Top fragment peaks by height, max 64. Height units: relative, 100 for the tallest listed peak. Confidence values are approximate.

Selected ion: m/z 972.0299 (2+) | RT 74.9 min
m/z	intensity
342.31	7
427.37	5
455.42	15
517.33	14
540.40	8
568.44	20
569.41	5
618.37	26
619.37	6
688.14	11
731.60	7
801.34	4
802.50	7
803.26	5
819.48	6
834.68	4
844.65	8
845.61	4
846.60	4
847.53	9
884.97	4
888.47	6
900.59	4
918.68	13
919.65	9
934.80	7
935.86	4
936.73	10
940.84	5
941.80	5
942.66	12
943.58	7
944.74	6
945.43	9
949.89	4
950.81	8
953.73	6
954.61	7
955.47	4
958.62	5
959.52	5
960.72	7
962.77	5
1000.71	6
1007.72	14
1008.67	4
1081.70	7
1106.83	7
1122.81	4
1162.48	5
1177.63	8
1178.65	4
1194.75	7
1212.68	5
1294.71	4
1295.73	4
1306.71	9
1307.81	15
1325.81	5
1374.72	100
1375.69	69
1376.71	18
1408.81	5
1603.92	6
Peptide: EPLPSLEAVYLITPSE(cam)K (0.70)
Measured neutral mass: 1942.045 Da
Peak labels:
mz,ion
517.33,y4
618.37,y5
731.60,y6
802.50,y14++
819.48,b8-H2O
844.65,y7
845.61,y7 isotope
918.68,b9-H2O
919.65,b9-H2O isotope
936.73,b9
1007.72,y8
1008.67,y8 isotope
1081.70,b10-H2O
1106.83,y9
1177.63,y10
1178.65,y10 isotope
1194.75,b11-H2O
1212.68,b11
1306.71,y11
1307.81,b12-H2O
1325.81,b12
1408.81,b13-H2O
1603.92,y14

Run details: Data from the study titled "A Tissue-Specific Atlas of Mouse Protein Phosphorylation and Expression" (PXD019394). The sample originates from Mus musculus. Conditions of this sample: run type: fraction series; material: brain; extract: whole proteome, in-gel tryptic digest; fraction: 7. Proteolysis: trypsin. Precursors were fragmented using CID; instrument: LTQ Orbitrap. Fragment m/z values are accurate only to about 0.5.